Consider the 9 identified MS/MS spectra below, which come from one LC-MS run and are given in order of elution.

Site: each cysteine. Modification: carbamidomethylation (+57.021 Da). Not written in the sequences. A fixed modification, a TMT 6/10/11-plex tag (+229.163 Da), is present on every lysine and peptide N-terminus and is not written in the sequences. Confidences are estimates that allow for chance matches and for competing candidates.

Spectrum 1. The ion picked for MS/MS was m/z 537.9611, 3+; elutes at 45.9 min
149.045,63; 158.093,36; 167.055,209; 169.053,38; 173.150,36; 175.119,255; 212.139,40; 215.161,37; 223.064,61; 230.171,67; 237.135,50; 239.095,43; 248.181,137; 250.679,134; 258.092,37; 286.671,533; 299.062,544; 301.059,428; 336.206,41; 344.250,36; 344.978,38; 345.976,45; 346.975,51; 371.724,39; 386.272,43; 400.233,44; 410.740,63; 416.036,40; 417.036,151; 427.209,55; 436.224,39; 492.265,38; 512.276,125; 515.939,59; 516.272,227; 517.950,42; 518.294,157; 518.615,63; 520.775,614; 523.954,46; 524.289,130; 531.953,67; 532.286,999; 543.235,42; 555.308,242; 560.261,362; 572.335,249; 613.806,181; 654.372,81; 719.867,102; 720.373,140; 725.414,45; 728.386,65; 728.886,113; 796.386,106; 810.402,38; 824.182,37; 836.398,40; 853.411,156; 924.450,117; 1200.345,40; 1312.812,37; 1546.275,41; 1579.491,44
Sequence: RADVAGPRPCQR, probability 0.99
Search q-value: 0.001; Measured neutral mass: 1610.861 Da
Annotation: 532.286 -> precursor-NH3^3+; 520.775 -> y9^2+; 286.671 -> b3^2+; 560.261 -> y4; 175.119 -> y1; 572.335 -> b3; 555.308 -> b3-NH3; 613.806 -> y11^2+; 518.294 -> b8-NH3^2+; 853.411 -> y7-NH3; 924.450 -> y8-NH3; 796.386 -> y6-NH3; 654.372 -> b4-NH3; 531.953 -> precursor-H2O^3+; 230.171 -> tag ion; 427.209 -> y7-NH3^2+; 725.414 -> b5-NH3; 400.233 -> b6^2+; 386.272 -> b1; 543.235 -> y4-NH3; 336.206 -> b4^2+; 371.724 -> b5^2+; 258.092 -> internal PC; 158.093 -> y1-NH3

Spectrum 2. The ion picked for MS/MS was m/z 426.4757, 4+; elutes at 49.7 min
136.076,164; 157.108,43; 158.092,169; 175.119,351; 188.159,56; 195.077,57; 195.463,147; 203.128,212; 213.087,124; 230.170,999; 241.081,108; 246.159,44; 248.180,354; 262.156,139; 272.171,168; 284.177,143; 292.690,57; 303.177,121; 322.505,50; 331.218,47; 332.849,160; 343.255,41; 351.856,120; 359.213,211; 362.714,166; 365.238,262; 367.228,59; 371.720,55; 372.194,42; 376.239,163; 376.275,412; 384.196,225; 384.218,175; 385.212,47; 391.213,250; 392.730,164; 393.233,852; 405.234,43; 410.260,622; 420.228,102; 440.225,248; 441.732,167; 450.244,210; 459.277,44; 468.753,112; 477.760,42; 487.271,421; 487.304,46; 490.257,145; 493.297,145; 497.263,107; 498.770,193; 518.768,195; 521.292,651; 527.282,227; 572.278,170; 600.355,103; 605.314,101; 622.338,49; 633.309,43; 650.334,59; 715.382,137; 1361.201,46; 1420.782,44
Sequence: YQEGPDAERRPR, probability 0.99
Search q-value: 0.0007; Measured neutral mass: 1701.874 Da
Annotation: 230.170 -> tag ion; 393.233 -> b1; 521.292 -> b2; 410.260 -> y3-H2O; 175.119 -> y1; 365.238 -> a1; 527.282 -> y9^2+; 450.244 -> y7^2+; 518.768 -> y9-NH3^2+; 498.770 -> y8^2+; 384.218 -> y6-NH3^2+; 158.092 -> y1-NH3; 272.171 -> y2; 441.732 -> y7-NH3^2+; 136.076 -> Imm-Y; 392.730 -> y6^2+; 332.849 -> y8^3+; 195.463 -> y4^3+; 490.257 -> y8-NH3^2+; 493.297 -> a2; 284.177 -> y4-NH3^2+; 262.156 -> y6^3+; 213.087 -> internal PD; 351.856 -> y9^3+; 650.334 -> b3; 292.690 -> y4^2+; 622.338 -> a3; 157.108 -> y1-H2O; 633.309 -> b3-NH3

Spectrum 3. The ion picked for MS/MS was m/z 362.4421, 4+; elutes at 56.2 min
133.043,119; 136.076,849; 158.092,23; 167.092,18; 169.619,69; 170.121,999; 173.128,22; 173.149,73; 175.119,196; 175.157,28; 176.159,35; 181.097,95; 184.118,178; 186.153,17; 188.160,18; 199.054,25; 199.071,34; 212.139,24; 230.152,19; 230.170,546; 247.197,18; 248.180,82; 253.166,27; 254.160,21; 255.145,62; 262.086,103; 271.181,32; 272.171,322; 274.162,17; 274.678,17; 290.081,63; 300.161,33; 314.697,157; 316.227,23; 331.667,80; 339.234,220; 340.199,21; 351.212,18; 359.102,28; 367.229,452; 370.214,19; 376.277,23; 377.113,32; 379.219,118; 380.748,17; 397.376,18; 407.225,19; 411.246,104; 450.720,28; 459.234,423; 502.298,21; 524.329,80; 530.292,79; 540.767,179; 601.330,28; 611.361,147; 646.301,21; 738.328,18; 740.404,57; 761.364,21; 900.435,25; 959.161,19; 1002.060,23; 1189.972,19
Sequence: HYCESLRPR, probability 0.99
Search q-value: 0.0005; Measured neutral mass: 1445.739 Da
Annotation: 136.076 -> Imm-Y; 230.170 -> tag ion; 367.229 -> b1; 459.234 -> y7^2+; 272.171 -> y2; 339.234 -> a1; 175.119 -> y1; 540.767 -> y8^2+; 184.118 -> b1^2+; 314.697 -> y5^2+; 611.361 -> y5-NH3; 133.043 -> Imm-C(cam); 379.219 -> y6^2+; 411.246 -> y3-NH3; 262.086 -> internal CE-CO; 524.329 -> y4-NH3; 530.292 -> b2; 290.081 -> internal CE; 255.145 -> y2-NH3; 740.404 -> y6-NH3; 271.181 -> y4^2+; 377.113 -> internal CES; 359.102 -> internal CES-H2O; 450.720 -> y7-NH3^2+; 900.435 -> y7-NH3; 158.092 -> y1-NH3; 254.160 -> y2-H2O; 502.298 -> a2; 370.214 -> y6-H2O^2+

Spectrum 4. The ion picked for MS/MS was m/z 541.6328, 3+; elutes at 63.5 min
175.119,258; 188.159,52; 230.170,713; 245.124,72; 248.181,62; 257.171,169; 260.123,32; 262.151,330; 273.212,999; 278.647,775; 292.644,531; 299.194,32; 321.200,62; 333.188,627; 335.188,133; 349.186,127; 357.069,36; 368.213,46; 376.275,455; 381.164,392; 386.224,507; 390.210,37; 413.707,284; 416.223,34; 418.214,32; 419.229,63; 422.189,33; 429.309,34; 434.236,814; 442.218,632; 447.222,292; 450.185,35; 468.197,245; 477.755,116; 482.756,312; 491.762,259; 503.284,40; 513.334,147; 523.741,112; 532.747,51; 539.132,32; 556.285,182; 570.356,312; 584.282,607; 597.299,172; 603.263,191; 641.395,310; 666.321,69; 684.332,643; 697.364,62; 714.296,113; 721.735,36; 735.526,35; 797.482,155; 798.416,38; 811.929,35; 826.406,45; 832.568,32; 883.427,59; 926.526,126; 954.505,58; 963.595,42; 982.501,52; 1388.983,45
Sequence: GCHLEGVAGHK, probability 0.99
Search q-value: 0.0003; Measured neutral mass: 1621.877 Da
Annotation: 230.170 -> tag ion; 442.218 -> b6^2+; 584.282 -> b3; 292.644 -> b3^2+; 376.275 -> y1; 570.356 -> y3; 641.395 -> y4; 447.222 -> b2; 413.707 -> b5^2+; 556.285 -> a3; 257.171 -> y2^2+; 797.482 -> y6; 513.334 -> y2; 349.186 -> b4^2+; 926.526 -> y7; 419.229 -> a2; 321.200 -> y4^2+; 697.364 -> b4; 883.427 -> b6; 954.505 -> a7; 982.501 -> b7; 826.406 -> b5; 798.416 -> a5

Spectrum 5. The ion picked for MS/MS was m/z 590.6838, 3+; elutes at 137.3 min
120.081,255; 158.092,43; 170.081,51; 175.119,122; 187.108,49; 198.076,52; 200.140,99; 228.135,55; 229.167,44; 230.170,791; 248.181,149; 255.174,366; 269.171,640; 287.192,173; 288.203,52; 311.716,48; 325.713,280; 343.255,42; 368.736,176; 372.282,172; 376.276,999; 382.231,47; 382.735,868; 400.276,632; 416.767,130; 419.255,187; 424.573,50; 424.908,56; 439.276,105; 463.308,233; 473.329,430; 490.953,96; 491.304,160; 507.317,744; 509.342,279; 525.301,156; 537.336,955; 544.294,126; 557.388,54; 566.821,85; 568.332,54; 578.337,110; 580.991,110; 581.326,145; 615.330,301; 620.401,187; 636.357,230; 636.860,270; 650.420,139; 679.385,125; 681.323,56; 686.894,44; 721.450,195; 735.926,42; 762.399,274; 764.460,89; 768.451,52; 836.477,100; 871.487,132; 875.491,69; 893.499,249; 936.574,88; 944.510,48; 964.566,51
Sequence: GLHLNLGDTIMK, probability 0.99
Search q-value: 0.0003; Measured neutral mass: 1769.030 Da
Annotation: 376.276 -> y1; 537.336 -> b3; 382.735 -> b5^2+; 230.170 -> tag ion; 507.317 -> y2; 269.171 -> b3^2+; 400.276 -> b2; 325.713 -> b4^2+; 509.342 -> a3; 893.499 -> y6; 721.450 -> y4; 620.401 -> y3; 287.192 -> b1; 372.282 -> a2; 525.301 -> b8^2+; 650.420 -> b4; 439.276 -> b6^2+; 836.477 -> y5; 200.140 -> internal LN-CO; 764.460 -> b5; 566.821 -> b9-H2O^2+; 875.491 -> y6-H2O; 228.135 -> internal LN
Probably mixed in: NEAAFLSMTDSK (3+), giving 463.308 -> y2; 544.294 -> b3; 578.337 -> y3; 615.330 -> b4; 679.385 -> y4; 762.399 -> b5

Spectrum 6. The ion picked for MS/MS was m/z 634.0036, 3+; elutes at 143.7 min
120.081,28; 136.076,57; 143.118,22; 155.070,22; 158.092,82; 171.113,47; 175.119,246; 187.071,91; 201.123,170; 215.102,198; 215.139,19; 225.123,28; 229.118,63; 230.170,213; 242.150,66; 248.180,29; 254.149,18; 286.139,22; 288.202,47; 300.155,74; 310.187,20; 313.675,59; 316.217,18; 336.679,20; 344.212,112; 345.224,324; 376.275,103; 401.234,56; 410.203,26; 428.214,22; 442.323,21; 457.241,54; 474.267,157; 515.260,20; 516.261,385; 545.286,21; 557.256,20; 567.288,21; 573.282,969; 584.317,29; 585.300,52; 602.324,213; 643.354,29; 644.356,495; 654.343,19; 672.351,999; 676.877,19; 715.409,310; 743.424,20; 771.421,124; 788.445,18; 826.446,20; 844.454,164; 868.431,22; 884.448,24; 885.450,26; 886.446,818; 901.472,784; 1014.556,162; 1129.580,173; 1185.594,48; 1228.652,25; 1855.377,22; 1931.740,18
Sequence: NGDGVVDIGELQEGLR, probability 0.99
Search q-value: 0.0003; Measured neutral mass: 1898.989 Da
Annotation: 672.351 -> b5; 573.282 -> b4; 886.446 -> b7; 901.472 -> y8; 644.356 -> a5; 516.261 -> b3; 345.224 -> y3; 715.409 -> y6; 175.119 -> y1; 602.324 -> y5; 230.170 -> tag ion; 215.102 -> internal VD; 1129.580 -> y10; 201.123 -> internal DI-CO; 844.454 -> y7; 1014.556 -> y9; 474.267 -> y4; 771.421 -> b6; 344.212 -> b1; 187.071 -> internal GE; 158.092 -> y1-NH3; 300.155 -> internal IGE; 242.150 -> internal LQ; 229.118 -> internal DI; 401.234 -> b2; 457.241 -> y4-NH3; 585.300 -> y5-NH3; 1185.594 -> b10; 288.202 -> y2; 171.113 -> internal IG; 584.317 -> y5-H2O; 885.450 -> y8-NH3 M+1; 1228.652 -> y11; 884.448 -> y8-NH3; 428.214 -> internal GELQ; 143.118 -> internal IG-CO; 868.431 -> b7-H2O; 286.139 -> internal DIG; 545.286 -> a4; 826.446 -> y7-H2O; 743.424 -> a6; 654.343 -> b5-H2O; 316.217 -> a1

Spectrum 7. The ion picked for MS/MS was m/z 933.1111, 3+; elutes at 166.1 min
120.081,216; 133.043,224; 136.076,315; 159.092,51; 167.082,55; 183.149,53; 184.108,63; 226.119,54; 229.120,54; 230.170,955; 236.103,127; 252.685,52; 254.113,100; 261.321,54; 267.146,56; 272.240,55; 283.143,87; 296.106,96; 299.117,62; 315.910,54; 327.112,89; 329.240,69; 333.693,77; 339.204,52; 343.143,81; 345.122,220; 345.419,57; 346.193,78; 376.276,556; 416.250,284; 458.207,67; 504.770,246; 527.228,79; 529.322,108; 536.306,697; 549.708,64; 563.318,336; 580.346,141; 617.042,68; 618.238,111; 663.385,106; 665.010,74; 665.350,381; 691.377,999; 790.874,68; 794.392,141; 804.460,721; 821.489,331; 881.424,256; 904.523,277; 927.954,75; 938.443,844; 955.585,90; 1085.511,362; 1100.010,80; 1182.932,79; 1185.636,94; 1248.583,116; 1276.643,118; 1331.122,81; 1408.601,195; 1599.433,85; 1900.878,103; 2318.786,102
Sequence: WFQLQPSCLCYFGSEECK, probability 0.99
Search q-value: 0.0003; Measured neutral mass: 2796.311 Da
Annotation: 691.377 -> b3; 230.170 -> tag ion; 938.443 -> y6; 804.460 -> b4; 536.306 -> y2; 376.276 -> y1; 665.350 -> y3; 1085.511 -> y7; 563.318 -> b2; 136.076 -> Imm-Y; 416.250 -> b1; 881.424 -> y5; 133.043 -> Imm-C(cam); 345.122 -> internal PSC; 120.081 -> Imm-F; 1408.601 -> y9; 794.392 -> y4; 1276.643 -> b8; 1248.583 -> y8; 618.238 -> internal PSCLC; 663.385 -> a3; 327.112 -> internal PSC-H2O; 458.207 -> internal PSCL; 226.119 -> internal QP; 339.204 -> internal LQP; 159.092 -> Imm-W

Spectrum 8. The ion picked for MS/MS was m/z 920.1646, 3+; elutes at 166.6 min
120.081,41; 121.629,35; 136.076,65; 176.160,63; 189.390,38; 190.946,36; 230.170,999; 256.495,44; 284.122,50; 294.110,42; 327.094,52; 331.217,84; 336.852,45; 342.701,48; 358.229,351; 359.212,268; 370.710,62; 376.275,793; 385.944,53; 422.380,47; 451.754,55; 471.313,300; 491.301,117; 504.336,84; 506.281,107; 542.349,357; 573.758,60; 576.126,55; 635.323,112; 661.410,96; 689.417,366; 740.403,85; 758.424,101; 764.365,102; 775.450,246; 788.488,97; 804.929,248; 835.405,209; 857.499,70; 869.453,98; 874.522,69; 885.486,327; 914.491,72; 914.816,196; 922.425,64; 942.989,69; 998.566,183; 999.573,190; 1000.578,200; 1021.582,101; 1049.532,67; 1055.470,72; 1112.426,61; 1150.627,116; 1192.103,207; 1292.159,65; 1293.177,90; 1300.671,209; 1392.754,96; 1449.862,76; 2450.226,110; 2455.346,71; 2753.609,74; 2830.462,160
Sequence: EFEEASSKLEEFVNGLDK, probability 0.99
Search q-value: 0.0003; Measured neutral mass: 2757.472 Da
Annotation: 230.170 -> tag ion; 376.275 -> y1; 359.212 -> b1; 804.929 -> b10^2+; 775.450 -> y5; 835.405 -> b5; 1192.103 -> b17^2+; 491.301 -> y2; 1150.627 -> y8; 635.323 -> b3; 506.281 -> b2; 764.365 -> b4; 758.424 -> y5-NH3; 1021.582 -> y7; 869.453 -> b11^2+; 661.410 -> y4; 1392.754 -> y10; 740.403 -> b9^2+; 331.217 -> a1; 914.491 -> precursor-NH3^3+; 857.499 -> y6-NH3; 942.989 -> b12^2+; 874.522 -> y6; 1049.532 -> b14^2+; 922.425 -> b6; 120.081 -> Imm-F

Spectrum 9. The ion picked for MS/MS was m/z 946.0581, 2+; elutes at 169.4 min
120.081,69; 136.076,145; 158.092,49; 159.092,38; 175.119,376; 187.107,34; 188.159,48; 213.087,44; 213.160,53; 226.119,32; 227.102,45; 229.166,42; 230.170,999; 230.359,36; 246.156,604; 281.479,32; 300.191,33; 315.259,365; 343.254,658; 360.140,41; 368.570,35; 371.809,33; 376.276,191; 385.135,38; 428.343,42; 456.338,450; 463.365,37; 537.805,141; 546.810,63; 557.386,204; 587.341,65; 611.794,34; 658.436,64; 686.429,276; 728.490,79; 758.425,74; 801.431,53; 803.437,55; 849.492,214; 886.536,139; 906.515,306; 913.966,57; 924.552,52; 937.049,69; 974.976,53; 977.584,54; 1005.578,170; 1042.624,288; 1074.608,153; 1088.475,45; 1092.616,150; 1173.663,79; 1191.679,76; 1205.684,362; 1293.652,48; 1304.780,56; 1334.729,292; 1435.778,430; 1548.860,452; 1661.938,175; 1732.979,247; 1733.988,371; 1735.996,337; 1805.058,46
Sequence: LLTEYGVSVLVLEAR, probability 0.99
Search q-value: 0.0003; Measured neutral mass: 1890.102 Da
Annotation: 230.170 -> tag ion; 343.254 -> b1; 246.156 -> y2; 1548.860 -> y14; 456.338 -> b2; 1435.778 -> y13; 175.119 -> y1; 315.259 -> a1; 1205.684 -> y11; 906.515 -> b6; 1334.729 -> y12; 1042.624 -> y10; 686.429 -> b4; 849.492 -> b5; 557.386 -> b3; 1005.578 -> b7; 1074.608 -> b8-H2O; 1092.616 -> b8; 136.076 -> Imm-Y; 886.536 -> y8; 1173.663 -> b9-H2O; 1191.679 -> b9; 937.049 -> precursor-H2O^2+; 658.436 -> a4; 977.584 -> a7; 213.160 -> internal VL; 158.092 -> y1-NH3; 428.343 -> a2; 187.107 -> internal VS; 300.191 -> internal SVL

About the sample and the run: The sample is from Homo sapiens. The protease used was trypsin. MS instrument: Q Exactive | fragmentation: HCD.